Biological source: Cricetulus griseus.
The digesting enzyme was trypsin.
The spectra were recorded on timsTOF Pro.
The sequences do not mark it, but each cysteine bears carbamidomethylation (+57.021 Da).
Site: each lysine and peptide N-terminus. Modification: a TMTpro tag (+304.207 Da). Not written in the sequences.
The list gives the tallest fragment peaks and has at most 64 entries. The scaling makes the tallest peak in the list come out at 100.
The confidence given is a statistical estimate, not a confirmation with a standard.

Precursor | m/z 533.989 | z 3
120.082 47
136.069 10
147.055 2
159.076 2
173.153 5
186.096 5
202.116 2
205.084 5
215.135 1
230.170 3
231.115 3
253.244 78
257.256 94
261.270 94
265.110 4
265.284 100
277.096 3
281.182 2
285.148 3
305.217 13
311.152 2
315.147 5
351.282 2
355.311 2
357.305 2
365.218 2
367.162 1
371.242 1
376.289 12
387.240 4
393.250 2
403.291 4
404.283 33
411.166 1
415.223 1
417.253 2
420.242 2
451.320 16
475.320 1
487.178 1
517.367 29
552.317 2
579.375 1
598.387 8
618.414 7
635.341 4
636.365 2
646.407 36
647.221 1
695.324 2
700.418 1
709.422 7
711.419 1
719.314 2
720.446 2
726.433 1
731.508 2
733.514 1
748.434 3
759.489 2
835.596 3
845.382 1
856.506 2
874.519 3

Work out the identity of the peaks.
y1	451.32
y2	598.39
b1	404.28
b2	517.37
b3	646.41
b4	759.49
b5	874.52
y3-NH3	709.42
b5-H2O	856.51
a1	376.29
a3	618.41
immonium F	120.08

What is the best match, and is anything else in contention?
VLELDQFK - 0.99

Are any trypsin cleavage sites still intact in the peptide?
No, none.

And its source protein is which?
X-ray repair cross-complementing protein 6 (Xrcc6, A0A9J7FI19), residues 114 to 121 (other genes whose proteins hold it: 3).